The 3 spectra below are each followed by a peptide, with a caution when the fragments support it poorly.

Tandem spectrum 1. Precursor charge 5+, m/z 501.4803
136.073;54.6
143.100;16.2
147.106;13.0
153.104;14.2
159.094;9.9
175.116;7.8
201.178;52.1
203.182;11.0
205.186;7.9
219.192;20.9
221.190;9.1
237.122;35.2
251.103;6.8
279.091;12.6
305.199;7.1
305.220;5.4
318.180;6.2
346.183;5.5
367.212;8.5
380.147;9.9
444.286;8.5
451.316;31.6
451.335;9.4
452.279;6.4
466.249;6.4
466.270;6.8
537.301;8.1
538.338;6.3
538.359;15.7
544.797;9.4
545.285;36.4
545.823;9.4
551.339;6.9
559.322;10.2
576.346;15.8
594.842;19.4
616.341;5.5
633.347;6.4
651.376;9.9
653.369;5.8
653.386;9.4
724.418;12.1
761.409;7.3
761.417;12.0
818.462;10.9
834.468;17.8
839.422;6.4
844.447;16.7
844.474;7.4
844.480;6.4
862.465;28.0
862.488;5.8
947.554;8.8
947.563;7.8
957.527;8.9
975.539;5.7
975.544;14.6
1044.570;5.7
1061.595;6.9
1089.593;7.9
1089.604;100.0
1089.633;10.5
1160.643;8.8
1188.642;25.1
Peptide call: (itraq8)-RN(deam)GQTLNVLVTYDAN(deam)SK(itraq8), 0.80 or (itraq8)-RN(deam)GQTLNVLVTYDANSK(itraq8) with an M+1 precursor, 0.10
Either deamidation, or the instrument picked a heavier isotope.
Protein's organism: Arachis hypogaea
Annotated peaks for the leading candidate:
136.073;54.6 <immonium Y>
143.100;16.2 <unassigned>
147.106;13.0 <unassigned>
153.104;14.2 <unassigned>
159.094;9.9 <unassigned>
175.116;7.8 <unassigned>
201.178;52.1 <unassigned>
203.182;11.0 <unassigned>
205.186;7.9 <unassigned>
219.192;20.9 <unassigned>
221.190;9.1 <unassigned>
237.122;35.2 <unassigned>
251.103;6.8 <unassigned>
279.091;12.6 <unassigned>
305.199;7.1 <unassigned>
305.220;5.4 <unassigned>
318.180;6.2 <unassigned>
346.183;5.5 <unassigned>
367.212;8.5 <unassigned>
380.147;9.9 <internal TYD>
444.286;8.5 <unassigned>
451.316;31.6 <y1>
451.335;9.4 <unassigned>
452.279;6.4 <unassigned>
466.249;6.4 <unassigned>
466.270;6.8 <unassigned>
537.301;8.1 <unassigned>
538.338;6.3 <unassigned>
538.359;15.7 <y2>
544.797;9.4 <unassigned>
545.285;36.4 <unassigned>
545.823;9.4 <unassigned>
551.339;6.9 <unassigned>
559.322;10.2 <b2-NH3>
576.346;15.8 <b2>
594.842;19.4 <b8(2+)>
616.341;5.5 <b3-NH3>
633.347;6.4 <unassigned>
651.376;9.9 <b9(2+)>
653.369;5.8 <y3>
653.386;9.4 <unassigned>
724.418;12.1 <y4>
761.409;7.3 <unassigned>
761.417;12.0 <b4>
818.462;10.9 <unassigned>
834.468;17.8 <a5>
839.422;6.4 <unassigned>
844.447;16.7 <b5-H2O>
844.474;7.4 <unassigned>
844.480;6.4 <unassigned>
862.465;28.0 <b5>
862.488;5.8 <unassigned>
947.554;8.8 <a6>
947.563;7.8 <unassigned>
957.527;8.9 <b6-H2O>
975.539;5.7 <unassigned>
975.544;14.6 <b6>
1044.570;5.7 <unassigned>
1061.595;6.9 <a7>
1089.593;7.9 <b7>
1089.604;100.0 <unassigned>
1089.633;10.5 <unassigned>
1160.643;8.8 <unassigned>
1188.642;25.1 <b8>

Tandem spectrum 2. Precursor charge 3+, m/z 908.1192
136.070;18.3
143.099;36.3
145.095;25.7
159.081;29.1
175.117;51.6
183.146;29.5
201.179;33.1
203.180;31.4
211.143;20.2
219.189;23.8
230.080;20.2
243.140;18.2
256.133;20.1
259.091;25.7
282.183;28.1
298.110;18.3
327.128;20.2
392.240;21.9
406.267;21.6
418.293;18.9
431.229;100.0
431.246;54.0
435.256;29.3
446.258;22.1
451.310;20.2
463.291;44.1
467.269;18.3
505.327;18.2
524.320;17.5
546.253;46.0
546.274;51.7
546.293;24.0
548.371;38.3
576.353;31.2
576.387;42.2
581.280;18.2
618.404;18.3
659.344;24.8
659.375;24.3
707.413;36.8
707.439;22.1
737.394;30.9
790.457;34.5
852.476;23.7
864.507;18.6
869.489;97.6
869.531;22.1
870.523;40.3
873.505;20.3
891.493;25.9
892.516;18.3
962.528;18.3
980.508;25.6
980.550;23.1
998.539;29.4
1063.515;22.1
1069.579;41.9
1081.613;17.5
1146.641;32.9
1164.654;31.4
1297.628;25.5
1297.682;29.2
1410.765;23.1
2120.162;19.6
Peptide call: (itraq8)-SAIMTTATTLDNEAEPLLN(deam)AANR, 0.80 or (itraq8)-SAIMTTATTLDNEAEPLLNAAN(deam)R, 0.20
These differ only in where the modification sits.
Annotated peaks for the leading candidate:
136.070;18.3 <unassigned>
143.099;36.3 <unassigned>
145.095;25.7 <unassigned>
159.081;29.1 <unassigned>
175.117;51.6 <y1>
183.146;29.5 <unassigned>
201.179;33.1 <unassigned>
203.180;31.4 <unassigned>
211.143;20.2 <unassigned>
219.189;23.8 <unassigned>
230.080;20.2 <unassigned>
243.140;18.2 <unassigned>
256.133;20.1 <unassigned>
259.091;25.7 <unassigned>
282.183;28.1 <unassigned>
298.110;18.3 <unassigned>
327.128;20.2 <unassigned>
392.240;21.9 <b1>
406.267;21.6 <unassigned>
418.293;18.9 <unassigned>
431.229;100.0 <y4>
431.246;54.0 <unassigned>
435.256;29.3 <y8(2+)>
446.258;22.1 <unassigned>
451.310;20.2 <unassigned>
463.291;44.1 <b2>
467.269;18.3 <unassigned>
505.327;18.2 <unassigned>
524.320;17.5 <unassigned>
546.253;46.0 <y5>
546.274;51.7 <unassigned>
546.293;24.0 <unassigned>
548.371;38.3 <a3>
576.353;31.2 <unassigned>
576.387;42.2 <unassigned>
581.280;18.2 <unassigned>
618.404;18.3 <unassigned>
659.344;24.8 <y6>
659.375;24.3 <unassigned>
707.413;36.8 <b4>
707.439;22.1 <unassigned>
737.394;30.9 <unassigned>
790.457;34.5 <b5-H2O>
852.476;23.7 <y8-NH3>
864.507;18.6 <unassigned>
869.489;97.6 <y8>
869.531;22.1 <unassigned>
870.523;40.3 <unassigned>
873.505;20.3 <unassigned>
891.493;25.9 <b6-H2O>
892.516;18.3 <unassigned>
962.528;18.3 <b7-H2O>
980.508;25.6 <y9-H2O>
980.550;23.1 <b7>
998.539;29.4 <y9>
1063.515;22.1 <unassigned>
1069.579;41.9 <y10>
1081.613;17.5 <b8>
1146.641;32.9 <unassigned>
1164.654;31.4 <unassigned>
1297.628;25.5 <unassigned>
1297.682;29.2 <unassigned>
1410.765;23.1 <b11>
2120.162;19.6 <unassigned>

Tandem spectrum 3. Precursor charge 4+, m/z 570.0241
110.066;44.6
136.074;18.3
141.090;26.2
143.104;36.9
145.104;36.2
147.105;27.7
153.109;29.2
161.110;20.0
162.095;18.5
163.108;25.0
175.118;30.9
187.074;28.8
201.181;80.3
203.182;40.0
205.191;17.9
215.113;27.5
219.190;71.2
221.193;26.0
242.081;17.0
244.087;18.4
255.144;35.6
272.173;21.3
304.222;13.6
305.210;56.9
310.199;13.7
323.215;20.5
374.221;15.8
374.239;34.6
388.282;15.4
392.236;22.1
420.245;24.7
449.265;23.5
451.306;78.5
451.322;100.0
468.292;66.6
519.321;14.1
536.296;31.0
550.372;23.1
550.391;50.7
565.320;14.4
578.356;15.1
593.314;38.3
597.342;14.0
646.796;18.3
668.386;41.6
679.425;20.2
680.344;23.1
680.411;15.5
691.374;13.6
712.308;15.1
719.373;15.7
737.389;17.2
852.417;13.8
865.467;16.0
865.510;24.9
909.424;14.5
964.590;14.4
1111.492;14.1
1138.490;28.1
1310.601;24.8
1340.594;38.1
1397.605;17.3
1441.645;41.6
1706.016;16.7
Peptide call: (itraq8)-DRN(deam)SNMDSDTPAAEPVPR, 0.70 or (itraq8)-DRNSN(deam)MDSDTPAAEPVPR, 0.10 or (itraq8)-DRNSNMDSDTPAAEPVPR with an M+1 precursor, 0.10 or (itraq8)-DR(cit)NSNMDSDTPAAEPVPR, 0.05
Protein's organism: Arachis hypogaea
Annotated peaks for the leading candidate:
110.066;44.6 <unassigned>
136.074;18.3 <unassigned>
141.090;26.2 <unassigned>
143.104;36.9 <unassigned>
145.104;36.2 <unassigned>
147.105;27.7 <unassigned>
153.109;29.2 <unassigned>
161.110;20.0 <unassigned>
162.095;18.5 <unassigned>
163.108;25.0 <unassigned>
175.118;30.9 <y1>
187.074;28.8 <unassigned>
201.181;80.3 <unassigned>
203.182;40.0 <unassigned>
205.191;17.9 <unassigned>
215.113;27.5 <unassigned>
219.190;71.2 <unassigned>
221.193;26.0 <unassigned>
242.081;17.0 <unassigned>
244.087;18.4 <unassigned>
255.144;35.6 <y2-NH3>
272.173;21.3 <y2>
304.222;13.6 <unassigned>
305.210;56.9 <unassigned>
310.199;13.7 <unassigned>
323.215;20.5 <unassigned>
374.221;15.8 <unassigned>
374.239;34.6 <unassigned>
388.282;15.4 <unassigned>
392.236;22.1 <unassigned>
420.245;24.7 <b1>
449.265;23.5 <unassigned>
451.306;78.5 <unassigned>
451.322;100.0 <unassigned>
468.292;66.6 <y4>
519.321;14.1 <unassigned>
536.296;31.0 <unassigned>
550.372;23.1 <unassigned>
550.391;50.7 <unassigned>
565.320;14.4 <unassigned>
578.356;15.1 <unassigned>
593.314;38.3 <unassigned>
597.342;14.0 <y5>
646.796;18.3 <unassigned>
668.386;41.6 <y6>
679.425;20.2 <unassigned>
680.344;23.1 <unassigned>
680.411;15.5 <unassigned>
691.374;13.6 <b3>
712.308;15.1 <b10-H2O(2+)>
719.373;15.7 <unassigned>
737.389;17.2 <unassigned>
852.417;13.8 <unassigned>
865.467;16.0 <unassigned>
865.510;24.9 <unassigned>
909.424;14.5 <unassigned>
964.590;14.4 <unassigned>
1111.492;14.1 <unassigned>
1138.490;28.1 <b7>
1310.601;24.8 <unassigned>
1340.594;38.1 <b9>
1397.605;17.3 <unassigned>
1441.645;41.6 <b10>
1706.016;16.7 <unassigned>

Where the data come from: This sample is of Arachis hypogaea origin. Sample conditions: run type: fraction series; material: shell; extract: high-pH reversed-phase peptide fraction; itraq channels: mixed treatment conditions. enzyme=trypsin. Data acquired on TripleTOF 5600.